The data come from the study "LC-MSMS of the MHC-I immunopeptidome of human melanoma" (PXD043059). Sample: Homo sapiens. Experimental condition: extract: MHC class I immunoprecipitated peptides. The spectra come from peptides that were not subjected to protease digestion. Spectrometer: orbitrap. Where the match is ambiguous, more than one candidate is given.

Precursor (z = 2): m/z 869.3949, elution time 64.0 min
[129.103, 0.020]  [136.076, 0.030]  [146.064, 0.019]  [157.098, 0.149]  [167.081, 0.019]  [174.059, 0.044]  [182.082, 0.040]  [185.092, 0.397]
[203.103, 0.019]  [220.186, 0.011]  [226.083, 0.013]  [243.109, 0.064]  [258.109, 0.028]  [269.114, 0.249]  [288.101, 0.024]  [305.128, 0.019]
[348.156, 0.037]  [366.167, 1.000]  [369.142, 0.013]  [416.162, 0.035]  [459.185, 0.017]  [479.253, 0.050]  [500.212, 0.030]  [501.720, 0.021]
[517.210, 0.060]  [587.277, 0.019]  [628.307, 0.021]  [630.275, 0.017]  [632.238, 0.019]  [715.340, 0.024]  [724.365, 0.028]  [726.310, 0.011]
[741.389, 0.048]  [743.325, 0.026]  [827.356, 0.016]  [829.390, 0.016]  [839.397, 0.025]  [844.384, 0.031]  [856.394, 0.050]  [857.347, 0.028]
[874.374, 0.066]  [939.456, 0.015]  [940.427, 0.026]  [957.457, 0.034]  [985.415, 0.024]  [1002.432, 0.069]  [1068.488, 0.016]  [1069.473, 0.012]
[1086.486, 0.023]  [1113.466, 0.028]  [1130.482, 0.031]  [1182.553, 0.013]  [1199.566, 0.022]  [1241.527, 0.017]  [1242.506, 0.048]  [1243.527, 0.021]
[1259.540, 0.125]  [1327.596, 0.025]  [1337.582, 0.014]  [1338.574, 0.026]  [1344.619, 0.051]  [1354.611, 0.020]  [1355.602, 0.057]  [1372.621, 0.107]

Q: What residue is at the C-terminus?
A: Y, that is, tyrosine.

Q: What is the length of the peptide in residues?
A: 14 residues.

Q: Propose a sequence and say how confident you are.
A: [Acetyl]-MNQTDKNQQEIPSY (99%)

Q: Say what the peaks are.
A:
136.076  Imm-Y
146.064  a1
157.098  int. PS-CO
167.081  int. PS-H2O
174.059  b1
182.082  y1
185.092  int. PS
243.109  int. NQ
258.109  int. QE
269.114  y2
288.101  b2
348.156  y3-H2O
366.167  y3
416.162  b3
459.185  int. NQTD
479.253  y4
500.212  int. NQQE
501.720  b8 2+
517.210  b4
630.275  b10 2+
632.238  b5
857.347  b7-NH3
874.374  b7
985.415  b8-NH3
1002.432  b8
1113.466  b9-NH3
1130.482  b9
1241.527  b10-H2O
1242.506  b10-NH3
1259.540  b10
1344.619  a11
1354.611  b11-H2O
1355.602  b11-NH3
1372.621  b11

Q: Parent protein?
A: Transmembrane protein 263 (TMEM263, Q8WUH6), residues 1 to 14.

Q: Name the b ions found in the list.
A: b1, b2, b3, b4, b5, b7, b8, b9, b10 and b11.

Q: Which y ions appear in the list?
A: y1, y2, y3 and y4.